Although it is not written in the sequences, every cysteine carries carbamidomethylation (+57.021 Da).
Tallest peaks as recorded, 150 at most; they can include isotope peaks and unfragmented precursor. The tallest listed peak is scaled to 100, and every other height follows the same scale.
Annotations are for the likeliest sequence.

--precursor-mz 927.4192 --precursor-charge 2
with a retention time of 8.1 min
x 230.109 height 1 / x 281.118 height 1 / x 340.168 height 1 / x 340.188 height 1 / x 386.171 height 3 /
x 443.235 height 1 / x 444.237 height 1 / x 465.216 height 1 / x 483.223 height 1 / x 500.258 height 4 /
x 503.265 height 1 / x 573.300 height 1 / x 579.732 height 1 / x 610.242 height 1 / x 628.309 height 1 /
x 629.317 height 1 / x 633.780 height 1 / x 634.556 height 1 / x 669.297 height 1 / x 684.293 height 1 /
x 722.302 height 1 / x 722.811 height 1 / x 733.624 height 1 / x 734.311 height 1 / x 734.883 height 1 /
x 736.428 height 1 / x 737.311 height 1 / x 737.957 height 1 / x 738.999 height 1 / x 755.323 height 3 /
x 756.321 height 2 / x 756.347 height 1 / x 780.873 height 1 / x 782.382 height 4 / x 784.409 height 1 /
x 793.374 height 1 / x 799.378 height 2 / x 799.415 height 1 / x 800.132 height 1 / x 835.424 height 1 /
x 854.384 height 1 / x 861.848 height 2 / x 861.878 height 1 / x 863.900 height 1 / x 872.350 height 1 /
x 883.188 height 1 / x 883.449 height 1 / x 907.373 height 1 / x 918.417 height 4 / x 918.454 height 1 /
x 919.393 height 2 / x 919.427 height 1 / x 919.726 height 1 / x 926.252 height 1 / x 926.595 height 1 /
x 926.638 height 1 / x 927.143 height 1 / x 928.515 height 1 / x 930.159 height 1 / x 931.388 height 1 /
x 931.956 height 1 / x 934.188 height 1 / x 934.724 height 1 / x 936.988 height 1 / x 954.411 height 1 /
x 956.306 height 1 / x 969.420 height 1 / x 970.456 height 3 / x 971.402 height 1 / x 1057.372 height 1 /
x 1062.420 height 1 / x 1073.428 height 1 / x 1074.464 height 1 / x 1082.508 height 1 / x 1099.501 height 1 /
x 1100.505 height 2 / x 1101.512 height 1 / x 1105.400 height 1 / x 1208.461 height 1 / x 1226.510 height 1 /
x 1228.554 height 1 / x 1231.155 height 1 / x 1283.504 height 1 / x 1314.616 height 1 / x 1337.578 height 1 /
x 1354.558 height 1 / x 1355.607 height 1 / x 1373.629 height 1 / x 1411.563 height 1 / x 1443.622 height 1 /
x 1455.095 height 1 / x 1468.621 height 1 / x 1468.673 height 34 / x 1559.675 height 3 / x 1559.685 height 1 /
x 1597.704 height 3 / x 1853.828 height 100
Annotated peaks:
* 443.235 = y5
* 500.258 = y6
* 628.309 = y8
* 782.382 = y10
* 883.449 = y11
* 970.456 = y12
* 1099.501 = y13
* 1314.616 = y16
* 1468.673 = y18
* 1597.704 = y19
* 799.378 = y19²⁺
* 386.171 = b5
* 483.223 = b6
* 684.293 = b9
* 755.323 = b10
* 971.402 = b12
* 1226.510 = b15
* 1354.558 = b17
* 854.384 = y21-H2O²⁺
* 465.216 = b6-H2O
* 737.311 = b10-H2O
* 918.417 = precursor-H2O²⁺
* 1853.828 = precursor
* 629.317 = y8 13C
* 756.321 = b10 13C
* 1100.505 = y13 13C
* 1101.512 = y13 13C2
Suggested sequence: GAGAEPGSGAESTGPGAGPGGGR - strong, 90%
Mods: none
Molecular formula: C73H116N26O31
Error: -3.3 ppm
Cleavages seen: 12 of 22
Protein's organism: Mus musculus
Order taken from the database: G1-A4, S8-G9, G14-P15, G16-A17, P19-R23

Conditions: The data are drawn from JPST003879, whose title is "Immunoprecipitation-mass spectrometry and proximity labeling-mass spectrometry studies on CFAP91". The origin of the sample is Mus musculus. The sample: method: nanoLC-MS/MS, timsTOF Pro. Cleavage enzyme: trypsin.